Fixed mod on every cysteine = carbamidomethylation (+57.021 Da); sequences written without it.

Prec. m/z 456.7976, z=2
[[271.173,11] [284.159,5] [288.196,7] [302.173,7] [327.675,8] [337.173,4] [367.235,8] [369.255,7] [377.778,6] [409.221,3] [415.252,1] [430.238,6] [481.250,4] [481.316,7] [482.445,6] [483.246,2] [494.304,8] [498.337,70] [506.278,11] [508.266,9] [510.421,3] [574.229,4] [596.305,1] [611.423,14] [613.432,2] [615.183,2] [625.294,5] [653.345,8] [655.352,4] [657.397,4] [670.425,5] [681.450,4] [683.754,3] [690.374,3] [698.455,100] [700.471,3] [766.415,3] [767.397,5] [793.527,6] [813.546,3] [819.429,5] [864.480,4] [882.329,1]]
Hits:
#1 TLSIPLLR, 90%
Modified residues: none; Monoisotopic mass: 911.5804 Da; Precursor error: +0.3 ppm; Share of listed intensity explained: 59%; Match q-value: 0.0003; Order not shown by the fragments: T1-L2, P5-R8
Annotated peaks:
498.337: y4
611.423: y5 +I
698.455: y6 +S
302.173: b3 +TLS
415.252: b4 +I
271.173: y2-NH3
481.316: y4-NH3
793.527: y7-H2O
284.159: b3-H2O
494.304: b5-H2O

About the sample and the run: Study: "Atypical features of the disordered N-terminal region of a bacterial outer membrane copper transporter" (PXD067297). The sample material stems from Caulobacter vibrioides NA1000. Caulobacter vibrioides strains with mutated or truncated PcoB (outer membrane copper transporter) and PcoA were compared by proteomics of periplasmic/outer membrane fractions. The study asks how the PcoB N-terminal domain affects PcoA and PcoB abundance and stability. Recorded for this sample: strain: NA1000; medium: PYE. The protease here was trypsin. The mass spectrometer was timsTOF Pro.